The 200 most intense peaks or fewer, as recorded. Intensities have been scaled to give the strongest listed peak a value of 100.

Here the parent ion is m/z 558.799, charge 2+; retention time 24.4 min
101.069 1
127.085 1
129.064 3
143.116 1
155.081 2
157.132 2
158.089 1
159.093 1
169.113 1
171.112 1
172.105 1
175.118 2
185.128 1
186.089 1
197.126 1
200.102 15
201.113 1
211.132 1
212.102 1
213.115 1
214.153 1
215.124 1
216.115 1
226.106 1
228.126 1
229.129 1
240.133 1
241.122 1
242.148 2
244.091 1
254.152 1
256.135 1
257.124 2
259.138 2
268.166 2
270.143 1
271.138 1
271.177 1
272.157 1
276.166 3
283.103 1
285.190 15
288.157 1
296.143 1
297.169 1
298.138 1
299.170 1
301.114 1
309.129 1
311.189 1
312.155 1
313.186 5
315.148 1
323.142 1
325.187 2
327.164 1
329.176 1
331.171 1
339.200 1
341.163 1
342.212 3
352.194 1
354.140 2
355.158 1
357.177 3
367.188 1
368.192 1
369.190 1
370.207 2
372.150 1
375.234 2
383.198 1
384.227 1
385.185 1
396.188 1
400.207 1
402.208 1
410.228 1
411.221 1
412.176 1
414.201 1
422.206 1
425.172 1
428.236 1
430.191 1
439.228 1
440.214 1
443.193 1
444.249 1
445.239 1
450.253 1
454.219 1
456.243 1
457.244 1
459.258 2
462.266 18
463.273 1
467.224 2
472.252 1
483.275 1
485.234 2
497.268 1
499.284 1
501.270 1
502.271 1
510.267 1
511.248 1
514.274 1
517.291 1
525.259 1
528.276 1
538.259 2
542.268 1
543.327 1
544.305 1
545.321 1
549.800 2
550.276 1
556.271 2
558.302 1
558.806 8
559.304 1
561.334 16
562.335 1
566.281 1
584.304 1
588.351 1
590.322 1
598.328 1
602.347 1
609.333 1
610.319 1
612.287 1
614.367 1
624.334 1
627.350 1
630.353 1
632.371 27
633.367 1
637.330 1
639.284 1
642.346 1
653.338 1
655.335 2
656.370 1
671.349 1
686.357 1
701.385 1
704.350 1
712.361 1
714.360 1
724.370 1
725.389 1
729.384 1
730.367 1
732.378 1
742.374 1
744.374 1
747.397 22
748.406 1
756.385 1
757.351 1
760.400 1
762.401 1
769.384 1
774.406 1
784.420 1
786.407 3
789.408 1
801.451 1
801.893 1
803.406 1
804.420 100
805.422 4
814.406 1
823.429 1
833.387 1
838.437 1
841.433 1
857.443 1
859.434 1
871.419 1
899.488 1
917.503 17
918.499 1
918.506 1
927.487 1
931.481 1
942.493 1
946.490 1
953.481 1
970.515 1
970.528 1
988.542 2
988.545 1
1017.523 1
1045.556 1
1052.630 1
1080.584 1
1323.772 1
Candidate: AGALGDAVSVTR
Probability: 99%
Not ruled out: none
Explained intensity: 81% | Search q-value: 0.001 | Measured neutral mass: 1115.583 Da | Residues whose order the peaks leave open: none
Labelled peaks: y8 = 804.420; y6 = 632.371; y7 = 747.397; y4 = 462.266; y9 = 917.503; y5 = 561.334; a4 = 285.190; b3 = 200.102; parent(2+) = 558.806; b4 = 313.186; y8 13C = 805.422; y8-H2O = 786.407; b2 = 129.064; a5 = 342.212; y2 = 276.166; internal ALGD = 357.177; b6 = 485.234; y3 = 375.234; y2-NH3 = 259.138; b7 = 556.271; internal GAL = 242.148; y10 = 988.542; y9(2+) = 459.258; y1 = 175.118; b5 = 370.207; b6-H2O = 467.224; b7-H2O = 538.259; b8 = 655.335; internal AL-CO = 157.132; parent-H2O(2+) = 549.800; internal GDA = 244.091; y11 = 1045.556; y9 13C = 918.506; y9-H2O = 899.488; y4-NH3 = 445.239; y7 13C = 748.406; y6-H2O = 614.367; internal AL = 185.128; parent(2+) 13C = 559.304; internal LG = 171.112; a7 = 528.276; internal GALG = 299.170; y4 13C = 463.273; b8-H2O = 637.330; a3 = 172.105; y7-NH3 = 730.367; y10-H2O = 970.528; y5 13C = 562.335; b9 = 742.374; internal SVT-H2O = 270.143; internal SVT = 288.157; y7-H2O = 729.384; y9-H2O(2+) = 450.253; b5-H2O = 352.194; b10-H2O = 823.429; a2 = 101.069; y5-H2O = 543.327; y11-H2O(2+) = 514.274; internal LG-CO = 143.116; y9 13C = 918.499; b10 = 841.433; y5-NH3 = 544.305; b11 = 942.493

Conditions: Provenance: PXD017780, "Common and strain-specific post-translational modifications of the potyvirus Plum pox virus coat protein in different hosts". Experimental condition: material: purified virions; extract: phosphopeptide enrichment (IMAC). Proteolysis was carried out with trypsin. MS/MS acquired on TripleTOF 5600.